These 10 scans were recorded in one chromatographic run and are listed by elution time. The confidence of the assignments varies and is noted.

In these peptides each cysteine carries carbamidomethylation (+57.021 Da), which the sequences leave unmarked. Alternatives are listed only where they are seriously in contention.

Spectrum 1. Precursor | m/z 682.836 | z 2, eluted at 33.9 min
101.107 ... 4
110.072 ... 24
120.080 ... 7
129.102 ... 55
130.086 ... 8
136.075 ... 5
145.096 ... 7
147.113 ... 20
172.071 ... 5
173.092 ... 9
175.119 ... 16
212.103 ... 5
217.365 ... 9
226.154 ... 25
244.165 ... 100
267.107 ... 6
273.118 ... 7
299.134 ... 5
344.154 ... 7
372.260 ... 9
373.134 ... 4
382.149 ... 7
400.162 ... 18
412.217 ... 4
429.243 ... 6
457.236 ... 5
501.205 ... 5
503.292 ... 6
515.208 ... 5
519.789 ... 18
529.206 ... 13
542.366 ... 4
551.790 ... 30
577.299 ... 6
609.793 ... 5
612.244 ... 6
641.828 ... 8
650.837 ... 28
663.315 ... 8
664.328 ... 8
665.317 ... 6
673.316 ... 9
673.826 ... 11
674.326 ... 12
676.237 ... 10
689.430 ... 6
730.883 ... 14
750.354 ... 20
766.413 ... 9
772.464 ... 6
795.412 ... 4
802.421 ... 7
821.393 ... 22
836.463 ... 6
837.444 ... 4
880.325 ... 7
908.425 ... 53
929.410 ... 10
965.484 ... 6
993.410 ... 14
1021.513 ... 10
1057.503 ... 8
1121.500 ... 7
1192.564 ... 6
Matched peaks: none
Peptide call: no reliable match

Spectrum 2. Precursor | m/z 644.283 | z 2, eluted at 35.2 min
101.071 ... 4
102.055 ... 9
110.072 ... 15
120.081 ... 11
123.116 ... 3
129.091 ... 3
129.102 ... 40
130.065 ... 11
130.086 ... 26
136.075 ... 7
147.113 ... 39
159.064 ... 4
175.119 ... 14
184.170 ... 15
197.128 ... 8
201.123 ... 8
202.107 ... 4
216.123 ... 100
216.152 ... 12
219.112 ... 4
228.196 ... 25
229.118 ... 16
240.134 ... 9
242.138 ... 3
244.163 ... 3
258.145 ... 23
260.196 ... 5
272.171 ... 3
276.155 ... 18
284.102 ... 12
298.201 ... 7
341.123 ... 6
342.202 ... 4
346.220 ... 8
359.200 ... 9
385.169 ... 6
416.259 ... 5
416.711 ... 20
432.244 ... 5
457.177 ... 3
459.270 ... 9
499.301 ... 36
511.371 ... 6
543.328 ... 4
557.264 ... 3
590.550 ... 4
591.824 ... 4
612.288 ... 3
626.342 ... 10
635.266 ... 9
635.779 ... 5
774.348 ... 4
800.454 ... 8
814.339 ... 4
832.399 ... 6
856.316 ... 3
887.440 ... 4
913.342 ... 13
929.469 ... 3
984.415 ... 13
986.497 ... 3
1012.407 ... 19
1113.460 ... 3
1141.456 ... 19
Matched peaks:
y1 +K	147.113
y2 +E	276.155
y4 +GV	432.244
y6++ +RE	359.200
y7++ +D	416.711
b2 +WN[-17.0265]	284.102
b3 +G	341.123
b7	856.316
b8 +G	913.342
b8++	457.177
b9 +V	1012.407
b10 +E	1141.456
y1-H2O	129.102
y1-NH3	130.086
y2-H2O	258.145
a9	984.415
a10	1113.460
immonium E	102.055
Peptide call: WN[-17.0265]GDDREGVEK
Match probability: 65%
Alternatives: none

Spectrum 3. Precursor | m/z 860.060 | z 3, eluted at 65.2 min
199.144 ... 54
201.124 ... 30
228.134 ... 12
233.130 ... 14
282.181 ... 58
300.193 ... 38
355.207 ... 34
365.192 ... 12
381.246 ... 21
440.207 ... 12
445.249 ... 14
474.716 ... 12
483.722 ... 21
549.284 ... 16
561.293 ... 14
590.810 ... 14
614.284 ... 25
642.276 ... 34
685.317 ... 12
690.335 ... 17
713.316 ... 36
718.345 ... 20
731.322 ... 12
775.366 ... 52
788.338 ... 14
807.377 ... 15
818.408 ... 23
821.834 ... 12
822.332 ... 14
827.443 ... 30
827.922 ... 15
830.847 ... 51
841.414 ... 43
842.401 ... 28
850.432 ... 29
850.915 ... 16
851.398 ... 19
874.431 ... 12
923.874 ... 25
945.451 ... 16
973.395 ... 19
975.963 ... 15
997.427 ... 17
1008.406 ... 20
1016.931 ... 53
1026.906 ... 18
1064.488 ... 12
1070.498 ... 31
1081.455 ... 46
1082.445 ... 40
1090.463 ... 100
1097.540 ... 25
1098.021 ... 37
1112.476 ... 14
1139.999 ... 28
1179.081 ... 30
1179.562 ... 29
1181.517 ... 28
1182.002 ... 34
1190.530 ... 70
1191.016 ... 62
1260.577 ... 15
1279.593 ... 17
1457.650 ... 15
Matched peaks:
y3 +HAK	355.207
y5 +GH	549.284
y14++	830.847
y16++ +AD	923.874
y17++ +V	973.395
y18++ +S	1016.931
y19++ +F	1090.463
y20++ +V	1139.999
y21++ +T	1190.530
b2 +VV	199.144
b3 +T	300.193
b20++	1112.476
y2-NH3	201.124
y7-NH3	842.401
y14-H2O++	821.834
y14-NH3++	822.332
y18-NH3++	1008.406
y19-H2O++	1081.455
y21-H2O++	1181.517
y21-NH3++	1182.002
b3-H2O	282.181
b4-H2O	381.246
Peptide call: VVTVFSVADGYSENNVFYGHHAK with a calcium ion in place of two protons (+37.947 Da); the site is not settled
Match probability: 40%
Alternatives: none

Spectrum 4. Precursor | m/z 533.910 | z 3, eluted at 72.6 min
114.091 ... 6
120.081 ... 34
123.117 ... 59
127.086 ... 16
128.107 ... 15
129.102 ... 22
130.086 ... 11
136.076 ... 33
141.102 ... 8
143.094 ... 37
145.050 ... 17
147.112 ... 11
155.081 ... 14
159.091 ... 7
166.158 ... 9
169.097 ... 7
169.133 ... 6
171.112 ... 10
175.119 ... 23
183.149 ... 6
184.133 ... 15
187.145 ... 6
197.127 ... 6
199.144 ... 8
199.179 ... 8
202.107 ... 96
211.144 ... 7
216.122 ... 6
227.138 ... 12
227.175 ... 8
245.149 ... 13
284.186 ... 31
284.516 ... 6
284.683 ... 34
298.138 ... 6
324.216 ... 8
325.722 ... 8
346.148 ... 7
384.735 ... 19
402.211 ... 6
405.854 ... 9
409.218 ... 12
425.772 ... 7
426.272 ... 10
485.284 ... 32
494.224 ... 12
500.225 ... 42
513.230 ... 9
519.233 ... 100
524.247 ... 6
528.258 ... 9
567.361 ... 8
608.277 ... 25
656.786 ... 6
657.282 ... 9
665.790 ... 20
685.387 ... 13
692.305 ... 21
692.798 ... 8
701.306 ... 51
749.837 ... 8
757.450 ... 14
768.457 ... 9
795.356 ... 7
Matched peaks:
y1 +R	175.119
y3 +SF	409.218
y9++	528.258
y10++ +C	608.277
y11++ +D	665.790
y12++ +A	701.306
y13++ +P	749.837
y13+++	500.225
y11-H2O++	656.786
y11-NH3++	657.282
y12-H2O++	692.305
y12-NH3++	692.798
a2	171.112
immonium F	120.081
Peptide call: TPADCPVIAIDSFR with a calcium ion in place of two protons (+37.947 Da) (unlocalised)
Match probability: 90%
Alternatives: none

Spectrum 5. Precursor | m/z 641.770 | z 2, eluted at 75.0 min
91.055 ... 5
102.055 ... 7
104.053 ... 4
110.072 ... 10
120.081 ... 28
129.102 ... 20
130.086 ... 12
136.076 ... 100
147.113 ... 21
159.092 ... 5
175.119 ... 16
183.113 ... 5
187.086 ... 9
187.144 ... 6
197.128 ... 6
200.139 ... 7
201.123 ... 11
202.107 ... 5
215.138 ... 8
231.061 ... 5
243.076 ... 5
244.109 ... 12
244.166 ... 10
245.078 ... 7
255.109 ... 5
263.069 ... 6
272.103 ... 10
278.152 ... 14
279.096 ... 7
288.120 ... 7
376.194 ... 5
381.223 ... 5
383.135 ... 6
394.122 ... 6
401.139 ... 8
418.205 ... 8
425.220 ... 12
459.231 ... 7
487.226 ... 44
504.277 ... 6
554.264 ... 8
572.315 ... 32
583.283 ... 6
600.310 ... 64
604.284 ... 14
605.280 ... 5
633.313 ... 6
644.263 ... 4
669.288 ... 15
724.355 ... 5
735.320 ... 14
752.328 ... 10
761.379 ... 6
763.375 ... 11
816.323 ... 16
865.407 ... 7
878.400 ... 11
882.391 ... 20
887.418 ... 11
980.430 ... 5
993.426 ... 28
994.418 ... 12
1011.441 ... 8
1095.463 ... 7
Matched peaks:
y1 +R	175.119
y3 +NE	418.205
y4 +W	604.284
y5 +M	735.320
y6 +F	882.391
y7 +E	1011.441
b2 +[+27.9949]-GW	272.103
y7-H2O	993.426
b3-H2O	383.135
a2	244.109
immonium E	102.055
immonium M	104.053
immonium F	120.081
immonium W	159.092
Peptide call: [+27.9949]-GWEFMWNER
Match probability: 80%
Alternatives: none

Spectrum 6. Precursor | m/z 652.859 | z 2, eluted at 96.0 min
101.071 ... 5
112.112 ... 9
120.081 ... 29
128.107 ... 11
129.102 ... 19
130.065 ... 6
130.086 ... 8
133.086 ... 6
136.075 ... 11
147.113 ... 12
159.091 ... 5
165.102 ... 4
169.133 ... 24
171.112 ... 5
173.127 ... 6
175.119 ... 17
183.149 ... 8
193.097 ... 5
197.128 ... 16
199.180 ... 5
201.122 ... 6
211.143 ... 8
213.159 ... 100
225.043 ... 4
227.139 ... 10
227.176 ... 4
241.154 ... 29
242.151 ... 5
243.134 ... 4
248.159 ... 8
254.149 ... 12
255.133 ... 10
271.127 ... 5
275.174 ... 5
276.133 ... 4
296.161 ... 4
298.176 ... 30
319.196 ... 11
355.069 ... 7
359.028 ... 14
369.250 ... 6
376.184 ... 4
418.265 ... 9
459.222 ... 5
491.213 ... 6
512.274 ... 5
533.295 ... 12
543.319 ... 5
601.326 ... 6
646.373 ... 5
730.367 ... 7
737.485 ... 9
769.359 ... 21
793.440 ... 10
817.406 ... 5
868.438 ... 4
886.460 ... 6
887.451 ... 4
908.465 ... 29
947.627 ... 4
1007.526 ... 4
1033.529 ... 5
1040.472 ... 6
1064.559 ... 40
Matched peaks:
y1 +K	147.113
y2 +T	248.159
y3 +A	319.196
y4 +V	418.265
y5 +D	533.295
y6 +I	646.373
y7 +F	793.440
y8 +D	908.465
y9 +V	1007.526
y10 +G	1064.559
b2 +[+26.0157]-TL	241.154
b3 +G	298.176
b5 +VD	512.274
b8 +FID	887.451
y1-H2O	129.102
y1-NH3	130.086
a2	213.159
internal LG	171.112
internal DFI	376.184
internal DFID	491.213
immonium F	120.081
Peptide call: [+26.0157]-TLGVDFIDVATK
Match probability: 75%
Alternatives: none

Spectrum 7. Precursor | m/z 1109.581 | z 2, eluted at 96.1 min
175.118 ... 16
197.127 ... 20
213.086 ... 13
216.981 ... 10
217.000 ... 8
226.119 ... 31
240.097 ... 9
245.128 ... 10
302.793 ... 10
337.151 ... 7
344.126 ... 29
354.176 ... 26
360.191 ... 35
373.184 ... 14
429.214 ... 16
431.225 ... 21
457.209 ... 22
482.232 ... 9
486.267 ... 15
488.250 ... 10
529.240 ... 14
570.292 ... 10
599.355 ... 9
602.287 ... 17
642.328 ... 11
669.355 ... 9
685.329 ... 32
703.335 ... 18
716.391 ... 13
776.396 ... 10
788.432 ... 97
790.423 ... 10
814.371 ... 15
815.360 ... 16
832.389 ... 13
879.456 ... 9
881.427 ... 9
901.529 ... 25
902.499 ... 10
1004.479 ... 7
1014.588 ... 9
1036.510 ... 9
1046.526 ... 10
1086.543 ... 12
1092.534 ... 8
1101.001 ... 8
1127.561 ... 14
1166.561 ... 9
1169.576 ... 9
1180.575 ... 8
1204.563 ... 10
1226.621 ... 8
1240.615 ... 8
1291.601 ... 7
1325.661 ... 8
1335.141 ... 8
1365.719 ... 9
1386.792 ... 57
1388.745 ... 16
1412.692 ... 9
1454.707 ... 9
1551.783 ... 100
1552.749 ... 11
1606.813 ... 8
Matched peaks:
y7	788.432
y8 +I	901.529
y9 +I	1014.588
y12 +PQF	1386.792
b2 +[+26.0157]-LG	197.127
b3 +Y	360.191
b4 +A	431.225
b5 +G	488.250
b6 +N	602.287
b7 +T	703.335
b8 +E	832.389
b11 +PQF	1204.563
b7-H2O	685.329
b8-H2O	814.371
b8-NH3	815.360
internal PQF	373.184
internal PQFI	486.267
internal PSCIA	529.240
internal PQFII	599.355
internal PSCIAI	642.328
Peptide call: [+26.0157]-LGYAGNTEPQFIIPSCIAIK
Match probability: 90%
Alternatives: none
Intensity explained: 43%; Bond coverage: 10 of 19; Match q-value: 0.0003

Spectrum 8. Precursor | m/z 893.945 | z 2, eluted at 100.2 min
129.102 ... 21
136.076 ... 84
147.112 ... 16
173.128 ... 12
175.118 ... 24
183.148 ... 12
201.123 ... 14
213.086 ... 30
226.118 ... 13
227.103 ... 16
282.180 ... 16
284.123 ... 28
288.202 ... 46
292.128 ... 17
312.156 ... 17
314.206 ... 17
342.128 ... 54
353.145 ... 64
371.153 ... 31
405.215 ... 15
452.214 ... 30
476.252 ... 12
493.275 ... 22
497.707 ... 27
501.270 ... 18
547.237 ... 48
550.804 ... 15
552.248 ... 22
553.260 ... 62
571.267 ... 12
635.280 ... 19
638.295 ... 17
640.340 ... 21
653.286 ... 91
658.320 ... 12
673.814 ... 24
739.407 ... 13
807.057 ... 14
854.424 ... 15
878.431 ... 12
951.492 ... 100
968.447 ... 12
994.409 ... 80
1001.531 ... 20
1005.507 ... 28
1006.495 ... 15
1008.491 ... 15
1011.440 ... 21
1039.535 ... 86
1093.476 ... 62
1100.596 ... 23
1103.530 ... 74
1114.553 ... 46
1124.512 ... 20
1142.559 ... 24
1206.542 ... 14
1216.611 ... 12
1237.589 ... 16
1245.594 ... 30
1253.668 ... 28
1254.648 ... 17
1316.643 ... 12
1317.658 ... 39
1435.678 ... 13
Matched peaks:
y1 +R	175.118
y8	1103.530
y9 +L	1216.611
y10 +T	1317.658
b2 +[+26.0157]-EG	213.086
b3 +A	284.123
b4 +S	371.153
b6 +VT	571.267
y8-CH4SO	1039.535
y10-CH4SO	1253.668
b4-H2O	353.145
b5-H2O	452.214
b6-H2O	553.260
internal VTL	314.206
immonium Y	136.076
Peptide call: [+26.0157]-EGASVTLPYQVFFM[+15.9949]R
Match probability: 85%
Alternatives: none
Intensity explained: 33%; Bond coverage: 7 of 14; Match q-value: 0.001

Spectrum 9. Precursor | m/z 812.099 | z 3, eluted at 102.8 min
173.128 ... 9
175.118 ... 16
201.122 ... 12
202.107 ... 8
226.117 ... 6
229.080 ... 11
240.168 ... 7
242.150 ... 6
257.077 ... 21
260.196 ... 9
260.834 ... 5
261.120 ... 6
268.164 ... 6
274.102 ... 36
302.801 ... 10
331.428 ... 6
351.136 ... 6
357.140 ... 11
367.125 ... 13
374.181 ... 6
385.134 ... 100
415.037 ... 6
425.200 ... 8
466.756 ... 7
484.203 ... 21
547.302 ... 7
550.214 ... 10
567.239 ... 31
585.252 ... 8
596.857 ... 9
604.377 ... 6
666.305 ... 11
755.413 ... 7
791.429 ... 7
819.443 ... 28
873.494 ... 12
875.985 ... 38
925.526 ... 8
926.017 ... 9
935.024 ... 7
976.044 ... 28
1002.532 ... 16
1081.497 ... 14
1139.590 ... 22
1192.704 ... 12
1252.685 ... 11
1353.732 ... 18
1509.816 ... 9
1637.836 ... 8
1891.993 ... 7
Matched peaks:
y2 +LK	260.196
y5 +AES	547.302
y9	873.494
y10 +E	1002.532
y11 +H	1139.590
y12 +L	1252.685
y13 +T	1353.732
y15 +GV	1509.816
y15++	755.413
y17++ +GA	819.443
y18++ +I	875.985
y19++ +V	925.526
y20++ +T	976.044
b2 +[+26.0157]-DD	257.077
b3 +Q	385.134
b4 +V	484.203
b5 +T	585.252
b3-H2O	367.125
b5-H2O	567.239
b6-H2O	666.305
a2	229.080
a3	357.140
internal VT-CO	173.128
internal VT	201.122
internal IGA	242.150
Peptide call: [+26.0157]-DDQVTVIGAGVTLHEALAAAESLK
Match probability: 85%
Alternatives: none
Intensity explained: 67%; Bond coverage: 14 of 23; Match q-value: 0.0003

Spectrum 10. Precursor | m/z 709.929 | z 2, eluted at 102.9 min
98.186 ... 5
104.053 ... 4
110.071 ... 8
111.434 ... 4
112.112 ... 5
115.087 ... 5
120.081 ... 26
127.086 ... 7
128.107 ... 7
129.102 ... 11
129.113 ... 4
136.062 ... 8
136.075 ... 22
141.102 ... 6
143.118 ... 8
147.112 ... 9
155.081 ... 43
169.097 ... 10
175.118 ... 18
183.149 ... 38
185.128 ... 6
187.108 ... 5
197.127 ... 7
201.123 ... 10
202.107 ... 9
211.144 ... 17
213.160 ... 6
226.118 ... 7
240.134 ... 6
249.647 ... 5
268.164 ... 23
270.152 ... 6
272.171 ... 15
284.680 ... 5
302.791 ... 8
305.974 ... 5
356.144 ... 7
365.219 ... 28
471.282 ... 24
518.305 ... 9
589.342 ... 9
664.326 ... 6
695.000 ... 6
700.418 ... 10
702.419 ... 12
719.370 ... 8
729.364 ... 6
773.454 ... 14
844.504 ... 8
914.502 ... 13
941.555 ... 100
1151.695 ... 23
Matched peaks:
y1 +R	175.118
y2 +P	272.171
y4 +FV	518.305
y5 +A	589.342
y6 +L	702.419
y7 +A	773.454
y8 +A	844.504
y9 +P	941.555
y9++	471.282
y11 +PL	1151.695
b2 +[+26.0157]-AG	155.081
b3 +L	268.164
b4 +P	365.219
a2	127.086
internal PA-CO	141.102
internal PA	169.097
internal LP-CO	183.149
internal AL	185.128
internal VP	197.127
internal LP	211.144
internal PAA	240.134
immonium F	120.081
immonium R	129.113
Peptide call: [+26.0157]-AGLPLPAALAFVPR
Match probability: 90%
Alternatives: none
Intensity explained: 67%; Bond coverage: 11 of 13; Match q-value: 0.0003

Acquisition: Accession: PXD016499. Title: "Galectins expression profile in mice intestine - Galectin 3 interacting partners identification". Origin (species): Mus musculus. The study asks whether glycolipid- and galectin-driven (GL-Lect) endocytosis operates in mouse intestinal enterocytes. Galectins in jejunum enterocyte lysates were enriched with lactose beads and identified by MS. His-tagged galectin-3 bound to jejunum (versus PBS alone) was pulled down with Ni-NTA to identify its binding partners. Conditions of this sample: strain: C57BL/6; material: jejunum enterocytes. Peptides were produced with trypsin as the protease. Precursors were fragmented using HCD.